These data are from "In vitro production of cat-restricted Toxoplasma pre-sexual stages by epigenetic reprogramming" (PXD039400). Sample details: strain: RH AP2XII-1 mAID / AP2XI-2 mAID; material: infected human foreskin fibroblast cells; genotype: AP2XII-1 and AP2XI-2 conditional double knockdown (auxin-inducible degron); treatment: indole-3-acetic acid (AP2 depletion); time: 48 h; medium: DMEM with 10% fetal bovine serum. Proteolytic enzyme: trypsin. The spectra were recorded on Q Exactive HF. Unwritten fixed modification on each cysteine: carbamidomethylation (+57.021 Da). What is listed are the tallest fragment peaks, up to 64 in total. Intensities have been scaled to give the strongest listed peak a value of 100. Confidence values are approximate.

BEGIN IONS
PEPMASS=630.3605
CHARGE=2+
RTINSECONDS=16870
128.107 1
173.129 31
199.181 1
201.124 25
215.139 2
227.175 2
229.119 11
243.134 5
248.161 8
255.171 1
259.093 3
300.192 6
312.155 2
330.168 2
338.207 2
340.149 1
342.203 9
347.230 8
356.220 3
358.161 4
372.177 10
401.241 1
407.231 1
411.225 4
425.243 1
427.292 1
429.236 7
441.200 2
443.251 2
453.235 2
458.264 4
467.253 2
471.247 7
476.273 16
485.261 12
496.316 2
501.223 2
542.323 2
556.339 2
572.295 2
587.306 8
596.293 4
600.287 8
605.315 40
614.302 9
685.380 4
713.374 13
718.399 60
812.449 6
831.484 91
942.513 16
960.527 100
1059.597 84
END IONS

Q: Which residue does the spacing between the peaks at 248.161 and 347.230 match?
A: A residue mass of 99.068, that of valine (V), matches the observed gap of 99.069.

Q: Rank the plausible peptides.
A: SIVELIEEVTK (99%)

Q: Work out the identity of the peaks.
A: 173.129 -> a2, 199.181 -> internal LI-28, 201.124 -> b2, 215.139 -> internal EL-28, 227.175 -> internal LI, 229.119 -> internal VE, 243.134 -> internal EL, 248.161 -> y2, 259.093 -> internal EE, 300.192 -> b3, 312.155 -> internal EVT-18, 330.168 -> internal EVT, 338.207 -> internal ELI-18, 340.149 -> internal EEV-18, 342.203 -> internal IVE, 347.230 -> y3, 356.220 -> internal ELI, 358.161 -> internal EEV, 372.177 -> internal IEE, 401.241 -> a4, 411.225 -> b4-18, 429.236 -> b4, 458.264 -> y4-18, 471.247 -> internal IEEV, 476.273 -> y4, 485.261 -> internal ELIE, 542.323 -> b5, 587.306 -> y5-18, 605.315 -> y5, 718.399 -> y6, 831.484 -> y7, 942.513 -> y8-18, 960.527 -> y8, 1059.597 -> y9

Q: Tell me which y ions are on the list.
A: y2, y3, y4, y5, y6, y7, y8 and y9.

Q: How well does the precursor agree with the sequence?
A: A theoretical m/z of 630.3583 puts the error at +3.5 ppm.

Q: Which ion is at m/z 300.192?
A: The m/z 300.192 peak is b3, meaning the first 3 residues (SIV), charge 1+.